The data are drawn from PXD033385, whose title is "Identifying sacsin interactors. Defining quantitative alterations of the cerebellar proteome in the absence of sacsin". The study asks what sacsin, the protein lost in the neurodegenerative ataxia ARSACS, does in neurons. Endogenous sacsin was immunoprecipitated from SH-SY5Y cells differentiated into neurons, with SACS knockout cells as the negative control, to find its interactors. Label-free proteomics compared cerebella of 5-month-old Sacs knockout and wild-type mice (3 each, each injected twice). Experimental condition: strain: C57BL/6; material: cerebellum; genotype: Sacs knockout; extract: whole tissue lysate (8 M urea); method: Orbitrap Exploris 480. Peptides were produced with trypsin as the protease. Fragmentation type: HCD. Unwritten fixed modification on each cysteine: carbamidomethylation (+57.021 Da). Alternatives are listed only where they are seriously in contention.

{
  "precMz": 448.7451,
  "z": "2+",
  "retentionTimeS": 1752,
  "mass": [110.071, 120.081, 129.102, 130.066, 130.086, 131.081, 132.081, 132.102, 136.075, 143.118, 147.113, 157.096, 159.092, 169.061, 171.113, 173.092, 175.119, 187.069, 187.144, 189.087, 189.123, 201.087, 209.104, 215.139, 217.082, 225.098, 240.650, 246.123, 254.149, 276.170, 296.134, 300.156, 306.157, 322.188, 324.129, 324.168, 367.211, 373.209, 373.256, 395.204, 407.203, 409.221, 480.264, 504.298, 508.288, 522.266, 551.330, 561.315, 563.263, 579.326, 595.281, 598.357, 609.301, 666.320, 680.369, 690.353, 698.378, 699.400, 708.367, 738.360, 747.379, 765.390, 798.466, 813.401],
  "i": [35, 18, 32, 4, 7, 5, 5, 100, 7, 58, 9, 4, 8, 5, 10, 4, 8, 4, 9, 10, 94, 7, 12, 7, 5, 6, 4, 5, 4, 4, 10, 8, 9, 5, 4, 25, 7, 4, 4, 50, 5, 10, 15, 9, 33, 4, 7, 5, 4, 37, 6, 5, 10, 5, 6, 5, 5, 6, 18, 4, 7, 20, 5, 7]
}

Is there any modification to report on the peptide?
Nope.

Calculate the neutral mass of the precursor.
A neutral mass of 895.476 Da follows from (m/z − 1.00728) × 2.

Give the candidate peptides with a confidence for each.
VSHALAEGL
Certainty: 0.99

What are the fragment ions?
132.102 = y1; 189.123 = y2; 324.168 = b3; 395.204 = b4; 508.288 = b5; 579.326 = b6; 708.367 = b7; 765.390 = b8; 171.113 = y2-H2O; 300.156 = y3-H2O; 306.157 = b3-H2O; 561.315 = b6-H2O; 690.353 = b7-H2O; 747.379 = b8-H2O; 367.211 = a4; 551.330 = a6; 680.369 = a7; 169.061 = int(EG-H2O); 173.092 = int(AE-CO); 187.069 = int(EG); 201.087 = int(AE); 209.104 = int(HA); 225.098 = int(SH); 296.134 = int(SHA); 322.188 = int(HAL); 409.221 = int(SHAL); 110.071 = Imm-H

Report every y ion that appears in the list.
y1 and y2.